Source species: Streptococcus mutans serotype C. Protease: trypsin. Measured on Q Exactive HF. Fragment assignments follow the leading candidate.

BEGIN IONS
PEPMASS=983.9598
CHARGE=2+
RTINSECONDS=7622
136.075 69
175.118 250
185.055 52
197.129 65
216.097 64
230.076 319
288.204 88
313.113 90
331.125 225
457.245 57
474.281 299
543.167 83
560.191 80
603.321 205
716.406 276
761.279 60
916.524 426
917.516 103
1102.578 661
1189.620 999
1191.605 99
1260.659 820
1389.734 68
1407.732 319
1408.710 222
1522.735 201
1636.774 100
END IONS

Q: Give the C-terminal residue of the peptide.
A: Arginine [R].

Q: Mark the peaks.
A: 175.118 [y1+] | 216.097 [internal-NT] | 230.076 [b2+] | 288.204 [y2+] | 313.113 [b3-H2O+] | 331.125 [b3+] | 474.281 [y3+] | 543.167 [b5-NH3+] | 560.191 [b5+] | 603.321 [y4+] | 716.406 [y5+] | 761.279 [b7-NH3+] | 916.524 [y7+] | 1102.578 [y9+] | 1189.620 [y10+] | 1260.659 [y11+] | 1389.734 [y12-H2O+] | 1407.732 [y12+] | 1522.735 [y13+] | 1636.774 [y14+]

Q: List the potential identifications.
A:
  DNTNDFASGESILEWIR [99%]